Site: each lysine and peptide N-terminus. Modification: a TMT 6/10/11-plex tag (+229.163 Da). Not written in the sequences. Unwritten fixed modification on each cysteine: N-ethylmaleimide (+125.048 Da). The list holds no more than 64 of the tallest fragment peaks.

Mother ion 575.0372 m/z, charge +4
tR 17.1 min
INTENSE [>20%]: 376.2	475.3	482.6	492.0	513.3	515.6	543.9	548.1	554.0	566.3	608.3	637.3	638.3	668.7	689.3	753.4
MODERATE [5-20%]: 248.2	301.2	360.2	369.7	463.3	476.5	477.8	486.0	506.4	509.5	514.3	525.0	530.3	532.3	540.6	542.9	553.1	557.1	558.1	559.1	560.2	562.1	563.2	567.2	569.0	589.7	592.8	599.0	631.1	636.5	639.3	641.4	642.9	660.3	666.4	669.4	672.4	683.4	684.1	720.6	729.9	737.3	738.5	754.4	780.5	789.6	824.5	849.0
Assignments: 376.2 is y(1) +K, 475.3 is y(2) +V, 753.4 is y(4) +DY, 824.5 is y(5) +A, 672.4 is y(9)^2, 729.9 is y(10)^2 +D, 780.5 is y(11)^2 +T, 849.0 is y(12)^2 +H, 566.3 is y(12)^3, 530.3 is b(2) +HY, 301.2 is b(3)^2 +A, 738.5 is b(4) +H, 369.7 is b(4)^2, 477.8 is b(6)^2 +TD, 668.7 is b(9)^2 +CPG, 737.3 is b(10)^2 +H, 492.0 is b(10)^3, 515.6 is b(11)^3 +A, 554.0 is b(12)^3 +D, 608.3 is b(13)^3 +Y, 476.5 is y(2) 13C, 754.4 is y(4) 13C
Candidate sequences: {"HYAHTDCPGHADYVK": "secure, 99%"}
Formula: C97[13C]8H151N25[15N]2O29S
Theoretical neutral mass: 2296.1101 Da
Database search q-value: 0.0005
Source protein: Elongation factor Tu, mitochondrial (Tufm, Q8BFR5)
Protein positions: 121-135
Organism: Mus musculus

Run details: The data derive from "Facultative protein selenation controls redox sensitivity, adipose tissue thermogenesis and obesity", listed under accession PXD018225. Sample source (organism): Mus musculus. enzyme=trypsin. Precursors were fragmented using CID; instrument: LTQ Orbitrap Velos. Expect fragment mass errors of up to 0.5 m/z.